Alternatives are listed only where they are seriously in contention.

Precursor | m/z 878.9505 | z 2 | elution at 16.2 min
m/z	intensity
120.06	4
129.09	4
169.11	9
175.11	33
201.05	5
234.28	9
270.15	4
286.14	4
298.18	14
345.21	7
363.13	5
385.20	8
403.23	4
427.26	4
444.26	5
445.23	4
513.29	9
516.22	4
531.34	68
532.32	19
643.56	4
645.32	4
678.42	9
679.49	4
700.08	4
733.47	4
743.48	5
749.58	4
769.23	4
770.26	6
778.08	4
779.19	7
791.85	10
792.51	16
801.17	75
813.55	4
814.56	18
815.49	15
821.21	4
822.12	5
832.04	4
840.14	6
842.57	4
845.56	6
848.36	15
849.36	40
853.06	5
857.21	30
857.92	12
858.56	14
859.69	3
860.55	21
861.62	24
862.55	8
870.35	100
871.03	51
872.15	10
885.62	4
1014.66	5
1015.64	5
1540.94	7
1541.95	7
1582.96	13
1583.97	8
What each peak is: y1 +R 175.11, y7 814.56, y8 +A 885.62, y14^2+ 801.17, b2 +RE 286.14, b14 1582.96, a1 129.09, b14^2+ or y14-18^2+ 791.85, p-18^2+ 870.35, b14 13C 1583.97
Call: REEAQEEAAPTLTRR
Confidence: 0.98
Alternatives: none
PTMs: none
Elemental formula: C71H121N25O27
Share of listed intensity explained: 32%
Species: Toxoplasma gondii
Order not fixed by the main ion series: E3-E7, A9-R14

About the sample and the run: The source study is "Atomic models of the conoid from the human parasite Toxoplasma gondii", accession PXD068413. The biological source of the sample is Toxoplasma gondii. Enzyme: trypsin. For these measurements the instrument was Orbitrap Eclipse. The fragment scans are low resolution (about ±0.5 m/z).